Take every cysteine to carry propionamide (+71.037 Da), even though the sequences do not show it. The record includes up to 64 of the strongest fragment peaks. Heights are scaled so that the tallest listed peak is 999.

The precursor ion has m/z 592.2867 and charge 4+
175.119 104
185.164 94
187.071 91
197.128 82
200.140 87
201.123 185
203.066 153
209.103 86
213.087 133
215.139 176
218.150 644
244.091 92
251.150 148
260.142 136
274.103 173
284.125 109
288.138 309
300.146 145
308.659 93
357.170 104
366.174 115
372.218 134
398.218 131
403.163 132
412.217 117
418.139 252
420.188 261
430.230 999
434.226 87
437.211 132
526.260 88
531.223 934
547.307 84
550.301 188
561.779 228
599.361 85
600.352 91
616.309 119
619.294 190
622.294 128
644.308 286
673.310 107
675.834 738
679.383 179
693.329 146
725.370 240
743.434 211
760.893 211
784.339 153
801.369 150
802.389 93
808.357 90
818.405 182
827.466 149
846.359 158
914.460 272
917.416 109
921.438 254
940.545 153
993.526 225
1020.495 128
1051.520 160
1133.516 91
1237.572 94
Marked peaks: 187.071 (int DA); 200.140 (y2-H2O+); 201.123 (y2-NH3+); 203.066 (int SD); 209.103 (int AH); 213.087 (int DP); 218.150 (y2+); 244.091 (int DQ); 251.150 (int HL); 260.142 (a2+); 274.103 (int SDA); 284.125 (int PDA); 288.138 (b2+); 403.163 (b3+); 412.217 (y4-H2O+); 418.139 (int CDQ); 430.230 (y4+); 437.211 (int LDAH); 526.260 (y9++); 531.223 (b4+); 561.779 (y10++); 616.309 (a5+); 619.294 (y11++); 644.308 (b5+); 673.310 (y6+); 675.834 (y12++); 725.370 (y13++); 760.893 (y14++); 784.339 (y7-NH3+); 801.369 (y7+); 818.405 (y15++); 846.359 (b7+); 914.460 (y8+); 917.416 (b8+); 1051.520 (y9+); 1237.572 (y11+)
Potential peptides:
  ICDQISDAVLDAHLQQDPDAK (very strong, 99%)
PTMs: only the fixed ones | Intensity explained: 69% | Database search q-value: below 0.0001 | From protein: S-adenosylmethionine synthase (MAT2A, A0A3Q1MZ37) | Observed mass: 2365.118 Da | Residues the ladder does not order: I1-C2, Q16-D17, P18-D19, A20-K21

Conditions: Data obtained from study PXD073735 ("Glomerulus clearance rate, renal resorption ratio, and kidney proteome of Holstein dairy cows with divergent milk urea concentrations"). Organism of origin: Bos taurus. Peptides were generated by digestion with trypsin. Spectrometer: Q Exactive HF.